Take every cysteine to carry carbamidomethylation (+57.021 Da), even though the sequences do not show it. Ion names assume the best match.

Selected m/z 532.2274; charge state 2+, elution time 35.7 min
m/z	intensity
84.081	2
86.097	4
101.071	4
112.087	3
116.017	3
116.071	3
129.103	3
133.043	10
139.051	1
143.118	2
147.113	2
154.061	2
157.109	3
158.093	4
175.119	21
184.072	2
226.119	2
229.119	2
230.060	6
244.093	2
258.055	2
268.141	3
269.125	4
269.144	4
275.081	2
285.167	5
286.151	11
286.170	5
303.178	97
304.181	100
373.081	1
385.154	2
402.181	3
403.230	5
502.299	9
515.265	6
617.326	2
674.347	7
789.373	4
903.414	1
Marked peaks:
| m/z | ion |
|---|---|
| 175.119 | y1 |
| 286.151 | y2-H2O |
| 133.043 | a1 |
| 502.299 | y4 |
| 674.347 | y6 |
| 403.230 | y3 |
| 789.373 | y7 |
| 158.093 | y1-NH3 |
| 112.087 | immonium R-NH3 |
| 157.109 | y1-H2O |
| 258.055 | b2-NH3 |
| 275.081 | b2 |
| 617.326 | y5 |
| 373.081 | b3-NH3 |
| 903.414 | y8 |
Interpretation: CNDGDVVER [0.99]
Calculated monoisotopic mass: 1062.4400 Da | Precursor mass error: +0.2 ppm | Bonds covered: 7 of 8 | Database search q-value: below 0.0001 | Residues whose order the peaks leave open: V7-E8

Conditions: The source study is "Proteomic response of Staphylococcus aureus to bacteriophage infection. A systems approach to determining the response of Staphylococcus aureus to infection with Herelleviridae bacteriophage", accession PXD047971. Organism of origin: Staphylococcus aureus. Sample details: strain: SA191REV (sequence type 239); material: cells; medium: LB. Proteolytic enzyme: trypsin. Spectrometer: Q Exactive HF.